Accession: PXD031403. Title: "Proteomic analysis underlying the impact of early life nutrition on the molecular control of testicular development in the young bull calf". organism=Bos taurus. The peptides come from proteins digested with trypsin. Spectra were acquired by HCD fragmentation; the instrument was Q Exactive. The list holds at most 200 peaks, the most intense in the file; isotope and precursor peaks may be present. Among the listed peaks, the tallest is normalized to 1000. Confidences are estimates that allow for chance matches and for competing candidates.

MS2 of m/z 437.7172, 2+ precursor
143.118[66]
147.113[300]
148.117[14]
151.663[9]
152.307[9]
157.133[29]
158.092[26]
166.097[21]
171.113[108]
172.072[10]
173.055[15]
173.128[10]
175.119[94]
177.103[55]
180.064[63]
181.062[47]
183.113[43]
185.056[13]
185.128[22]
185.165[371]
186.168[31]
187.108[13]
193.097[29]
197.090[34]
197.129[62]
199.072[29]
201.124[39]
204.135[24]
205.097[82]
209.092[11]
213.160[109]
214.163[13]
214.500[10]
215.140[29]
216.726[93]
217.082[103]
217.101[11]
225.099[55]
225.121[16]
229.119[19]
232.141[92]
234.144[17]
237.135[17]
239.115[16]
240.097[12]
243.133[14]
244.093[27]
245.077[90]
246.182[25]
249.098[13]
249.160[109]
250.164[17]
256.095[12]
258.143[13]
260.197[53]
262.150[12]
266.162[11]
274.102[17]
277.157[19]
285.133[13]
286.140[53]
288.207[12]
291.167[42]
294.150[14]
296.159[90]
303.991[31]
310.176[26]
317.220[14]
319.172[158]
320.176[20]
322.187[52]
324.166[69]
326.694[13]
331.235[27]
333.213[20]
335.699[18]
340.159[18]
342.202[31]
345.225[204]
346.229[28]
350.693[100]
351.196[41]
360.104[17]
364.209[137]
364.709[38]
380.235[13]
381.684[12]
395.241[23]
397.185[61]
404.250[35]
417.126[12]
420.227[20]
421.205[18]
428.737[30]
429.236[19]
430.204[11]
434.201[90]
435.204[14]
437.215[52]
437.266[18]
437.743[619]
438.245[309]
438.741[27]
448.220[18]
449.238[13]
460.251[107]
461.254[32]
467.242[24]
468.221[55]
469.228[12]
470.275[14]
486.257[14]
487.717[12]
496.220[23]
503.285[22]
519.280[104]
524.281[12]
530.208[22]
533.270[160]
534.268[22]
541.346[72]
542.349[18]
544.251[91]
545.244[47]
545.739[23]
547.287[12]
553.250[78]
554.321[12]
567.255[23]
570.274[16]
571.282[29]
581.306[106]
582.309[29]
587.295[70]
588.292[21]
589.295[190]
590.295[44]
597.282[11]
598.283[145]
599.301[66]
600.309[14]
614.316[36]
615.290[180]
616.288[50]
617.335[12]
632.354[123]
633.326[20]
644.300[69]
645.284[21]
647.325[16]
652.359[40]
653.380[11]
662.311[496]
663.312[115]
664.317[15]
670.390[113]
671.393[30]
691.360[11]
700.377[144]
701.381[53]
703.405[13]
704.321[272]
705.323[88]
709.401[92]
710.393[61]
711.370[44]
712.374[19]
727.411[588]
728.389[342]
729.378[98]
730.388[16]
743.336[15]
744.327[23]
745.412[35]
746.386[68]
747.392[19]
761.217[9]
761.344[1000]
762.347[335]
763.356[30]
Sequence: IGDEDIGR (0.99)
Modified residues: none | Formula: C35H59N11O15 | Calculated mass: 873.4192 Da | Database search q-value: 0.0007 | Protein's organism: Bos taurus | Observed mass: 873.420 Da
Peak identities: 175.119 [y1] | 232.141 [y2] | 345.225 [y3] | 460.251 [y4] | 589.295 [y5] | 704.321 [y6] | 761.344 [y7] | 171.113 [b2] | 286.140 [b3] | 530.208 [b5] | 158.092 [y1-NH3] | 571.282 [y5-H2O] | 743.336 [y7-H2O] | 143.118 [a2] | 258.143 [a3] | 360.104 [int. DED] | 417.126 [int. GDED] | 346.229 [y3 iso1] | 461.254 [y4 iso1] | 590.295 [y5 iso1] | 705.323 [y6 iso1] | 762.347 [y7 iso1] | 763.356 [y7 iso2]
Another precursor seems to contribute: LVEVDSGR (2+), giving 213.160 [b2] | 319.172 [y3] | 342.202 [b3] | 434.201 [y4] | 533.270 [y5] | 662.311 [y6]